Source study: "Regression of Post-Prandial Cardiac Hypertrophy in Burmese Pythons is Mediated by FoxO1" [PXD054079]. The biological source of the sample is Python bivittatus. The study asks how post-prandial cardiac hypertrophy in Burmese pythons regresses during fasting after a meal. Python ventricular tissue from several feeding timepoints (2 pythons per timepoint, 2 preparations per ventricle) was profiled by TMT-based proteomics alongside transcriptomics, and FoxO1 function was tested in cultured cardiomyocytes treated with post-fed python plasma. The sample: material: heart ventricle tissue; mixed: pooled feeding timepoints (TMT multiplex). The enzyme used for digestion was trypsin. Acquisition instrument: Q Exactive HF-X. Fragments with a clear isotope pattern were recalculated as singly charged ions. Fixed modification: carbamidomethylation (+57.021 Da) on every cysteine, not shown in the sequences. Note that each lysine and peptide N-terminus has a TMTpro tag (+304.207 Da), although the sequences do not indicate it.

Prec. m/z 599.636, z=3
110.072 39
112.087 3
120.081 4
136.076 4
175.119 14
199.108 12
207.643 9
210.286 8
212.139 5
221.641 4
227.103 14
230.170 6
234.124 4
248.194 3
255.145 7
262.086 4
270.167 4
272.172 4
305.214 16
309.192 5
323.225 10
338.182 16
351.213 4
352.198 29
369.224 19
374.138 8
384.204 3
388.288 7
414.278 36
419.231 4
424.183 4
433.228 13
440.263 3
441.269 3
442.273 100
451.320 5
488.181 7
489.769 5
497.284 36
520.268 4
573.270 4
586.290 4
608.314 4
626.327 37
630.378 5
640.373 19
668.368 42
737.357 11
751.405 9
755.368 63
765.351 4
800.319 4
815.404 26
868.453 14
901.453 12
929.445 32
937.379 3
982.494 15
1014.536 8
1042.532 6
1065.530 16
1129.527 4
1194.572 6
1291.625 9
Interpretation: HPEM[+15.9949]NIEEGAPPR
Assignment confidence: almost certain
Modified residues: oxidation on M4
Share of listed intensity explained: 83%
Bonds covered: 12 of 12
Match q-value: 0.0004
From protein: Nucleolar transcription factor 1 (UBTF, A0A9F5MXQ4)
Residues whose order the peaks leave open: none
What each peak is: y1 (175.119); y2 (272.172); y3 (369.224); y4 (440.263); y5 (497.284); y6 (626.327); y7 (755.368); y8 (868.453); y9 (982.494); y10 (1129.527); b1 (442.273); b1++ (221.641); b2++ (270.167); b3 (668.368); b4 (815.404); b5 (929.445); b6 (1042.532); b7++ (586.290); y2-NH3 (255.145); y3-H2O (351.213); y3-NH3 (352.198); y6-H2O (608.314); y7-H2O (737.357); y10-CH4SO (1065.530); y11-CH4SO (1194.572); y12-CH4SO (1291.625); b4-CH4SO (751.405); a1 (414.278); a3 (640.373); a5 (901.453); a6 (1014.536); internal PE-CO (199.108); internal PE (227.103); internal M[+15.9949]N (262.086); internal PEM[+15.9949] (374.138); internal PEM[+15.9949]N (488.181); H immonium (110.072); R-NH3 immonium (112.087); tag ion (305.214)